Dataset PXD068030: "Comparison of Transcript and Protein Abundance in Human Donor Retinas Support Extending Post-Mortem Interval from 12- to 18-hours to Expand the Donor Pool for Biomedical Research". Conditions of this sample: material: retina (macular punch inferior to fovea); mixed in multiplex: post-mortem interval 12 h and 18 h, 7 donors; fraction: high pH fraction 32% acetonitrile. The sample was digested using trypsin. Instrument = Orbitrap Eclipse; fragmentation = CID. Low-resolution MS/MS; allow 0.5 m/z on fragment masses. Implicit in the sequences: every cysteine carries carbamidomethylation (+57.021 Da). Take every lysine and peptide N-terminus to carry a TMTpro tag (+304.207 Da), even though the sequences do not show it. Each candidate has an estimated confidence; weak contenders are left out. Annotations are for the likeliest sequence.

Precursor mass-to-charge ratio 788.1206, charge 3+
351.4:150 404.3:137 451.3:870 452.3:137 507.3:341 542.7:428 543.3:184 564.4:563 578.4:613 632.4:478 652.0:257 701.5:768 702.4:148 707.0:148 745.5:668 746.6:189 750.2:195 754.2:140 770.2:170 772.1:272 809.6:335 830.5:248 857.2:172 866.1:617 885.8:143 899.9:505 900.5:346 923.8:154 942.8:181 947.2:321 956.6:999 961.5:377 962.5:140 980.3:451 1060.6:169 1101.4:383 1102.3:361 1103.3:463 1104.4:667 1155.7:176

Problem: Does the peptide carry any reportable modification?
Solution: No, there is none to report.

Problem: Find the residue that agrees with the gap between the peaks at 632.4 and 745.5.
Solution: The distance between the peaks is 113.1, which fits the residue mass of leucine or isoleucine (L/I), 113.1.

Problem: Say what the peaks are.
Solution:
- 451.3: y1
- 564.4: y2
- 701.5: y3
- 351.4: y3 2+
- 830.5: y4
- 961.5: y5
- 1060.6: y6
- 809.6: y13 2+
- 866.1: y14 2+
- 923.8: y15 2+
- 980.3: y16 2+
- 404.3: b1
- 632.4: b3
- 745.5: b4
- 507.3: b8 2+
- 542.7: b9 2+
- 1155.7: b10
- 578.4: b10 2+
- 652.0: b11 2+
- 899.9: b15 2+
- 857.2: y14-H2O 2+
- 956.6: b7 or b16 2+
- 452.3: y1 isotope
- 702.4: y3 isotope
- 746.6: b4 isotope
- 962.5: y5 isotope

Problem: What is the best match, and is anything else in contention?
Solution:
- VIDLPGGGAAFVMEHLK, confident

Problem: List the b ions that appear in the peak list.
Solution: b1, b3, b4, b8, b9, b10, b11 and b15.

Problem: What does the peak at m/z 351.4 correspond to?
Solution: The identity of the m/z 351.4 peak is y3 2+: the last 3 residues (HLK), charge 2+.

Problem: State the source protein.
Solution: Fructosamine-3-kinase (FN3K, Q9H479), residues 76 to 92.

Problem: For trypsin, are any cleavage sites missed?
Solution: No site was missed.